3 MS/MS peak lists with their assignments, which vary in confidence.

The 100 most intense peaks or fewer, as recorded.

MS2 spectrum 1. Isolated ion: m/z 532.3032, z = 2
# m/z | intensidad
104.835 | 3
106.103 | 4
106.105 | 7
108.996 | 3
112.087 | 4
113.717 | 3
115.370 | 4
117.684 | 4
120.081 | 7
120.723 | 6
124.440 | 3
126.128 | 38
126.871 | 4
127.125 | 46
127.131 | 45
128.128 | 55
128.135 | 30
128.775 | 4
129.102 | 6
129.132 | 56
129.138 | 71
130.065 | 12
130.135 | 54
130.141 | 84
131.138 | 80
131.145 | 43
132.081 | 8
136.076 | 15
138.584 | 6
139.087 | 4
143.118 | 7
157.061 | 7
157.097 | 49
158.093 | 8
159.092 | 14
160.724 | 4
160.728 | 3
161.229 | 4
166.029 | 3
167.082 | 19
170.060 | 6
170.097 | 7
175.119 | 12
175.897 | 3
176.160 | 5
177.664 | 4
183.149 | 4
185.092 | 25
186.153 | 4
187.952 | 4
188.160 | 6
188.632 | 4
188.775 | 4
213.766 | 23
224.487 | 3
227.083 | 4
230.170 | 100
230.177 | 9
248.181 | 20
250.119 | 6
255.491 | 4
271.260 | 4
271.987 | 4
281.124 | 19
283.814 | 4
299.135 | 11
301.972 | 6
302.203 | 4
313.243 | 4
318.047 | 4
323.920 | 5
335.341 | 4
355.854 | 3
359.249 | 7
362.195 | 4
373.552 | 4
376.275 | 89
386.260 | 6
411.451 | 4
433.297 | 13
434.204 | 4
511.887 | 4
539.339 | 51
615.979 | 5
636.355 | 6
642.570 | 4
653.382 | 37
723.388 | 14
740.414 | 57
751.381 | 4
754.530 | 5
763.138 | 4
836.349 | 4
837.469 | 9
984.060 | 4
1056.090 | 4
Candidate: [Acetyl]-ALPSNYK[TMT6plex] [85%]
Mods: acetylation on the N-terminus and a TMT 6/10/11-plex tag on K7 | Mass error: +0.6 ppm | Cleavages seen: 5 of 6
Interpreted peaks: cleaved tag (230.170), y(1) (376.275), reporter (130.141), reporter (131.138), reporter (129.138), y(4) (740.414), reporter (129.132), reporter (128.128), reporter (130.135), y(2) (539.339), reporter (127.125), reporter (127.131), reporter (131.145), reporter (126.128), y(3) (653.382), reporter (128.135), internal PSN-18 (281.124), immonium Y (136.076), y(4)-17 (723.388), internal PSN (299.135), y(5) (837.469), y(1)-17 (359.249), y(3)-17 (636.355), y(4)-17^2 (362.195)

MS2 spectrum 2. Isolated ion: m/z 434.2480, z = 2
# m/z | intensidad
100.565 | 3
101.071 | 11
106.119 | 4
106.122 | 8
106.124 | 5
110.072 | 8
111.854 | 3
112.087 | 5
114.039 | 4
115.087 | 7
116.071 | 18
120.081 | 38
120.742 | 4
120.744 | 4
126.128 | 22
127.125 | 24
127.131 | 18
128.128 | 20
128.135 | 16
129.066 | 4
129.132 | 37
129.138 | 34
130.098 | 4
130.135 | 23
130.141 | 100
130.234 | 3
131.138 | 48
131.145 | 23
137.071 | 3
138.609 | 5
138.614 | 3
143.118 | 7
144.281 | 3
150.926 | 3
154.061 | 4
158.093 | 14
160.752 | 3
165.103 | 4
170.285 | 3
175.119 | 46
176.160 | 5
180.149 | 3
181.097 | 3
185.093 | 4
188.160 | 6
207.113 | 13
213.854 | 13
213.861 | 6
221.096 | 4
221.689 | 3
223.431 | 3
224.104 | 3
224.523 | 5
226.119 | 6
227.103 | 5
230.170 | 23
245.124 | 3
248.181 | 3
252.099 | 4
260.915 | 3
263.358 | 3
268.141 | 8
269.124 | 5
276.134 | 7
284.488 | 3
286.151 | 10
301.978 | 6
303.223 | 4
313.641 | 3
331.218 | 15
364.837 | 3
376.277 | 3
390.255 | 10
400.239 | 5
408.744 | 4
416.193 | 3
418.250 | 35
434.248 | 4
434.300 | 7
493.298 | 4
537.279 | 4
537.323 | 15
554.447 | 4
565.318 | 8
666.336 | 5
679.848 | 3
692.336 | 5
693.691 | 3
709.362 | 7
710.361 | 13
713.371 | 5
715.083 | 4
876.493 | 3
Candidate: not identified

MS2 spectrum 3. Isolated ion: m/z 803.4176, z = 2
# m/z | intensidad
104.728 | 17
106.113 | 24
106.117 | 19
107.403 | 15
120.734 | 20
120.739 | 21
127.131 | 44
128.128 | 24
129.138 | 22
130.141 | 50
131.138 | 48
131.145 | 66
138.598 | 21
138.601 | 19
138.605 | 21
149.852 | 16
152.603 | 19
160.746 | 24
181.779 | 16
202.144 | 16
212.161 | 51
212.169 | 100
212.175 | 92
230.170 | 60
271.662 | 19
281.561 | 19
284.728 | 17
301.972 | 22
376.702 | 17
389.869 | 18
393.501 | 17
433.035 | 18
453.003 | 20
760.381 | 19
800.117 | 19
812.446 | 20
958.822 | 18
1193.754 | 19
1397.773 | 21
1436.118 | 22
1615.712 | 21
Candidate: no peptide assigned

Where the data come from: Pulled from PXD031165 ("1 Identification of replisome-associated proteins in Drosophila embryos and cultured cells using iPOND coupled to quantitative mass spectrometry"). The sample analysed here came from Drosophila melanogaster. Sample details: material: whole embryos; time: 3-5 h after egg laying (post-MZT); extract: iPOND streptavidin pull-down of EdU-labelled nascent chromatin; multiplexed conditions: EdU pulse and thymidine chase replicates. Digestion enzyme: trypsin. Frag. method: HCD.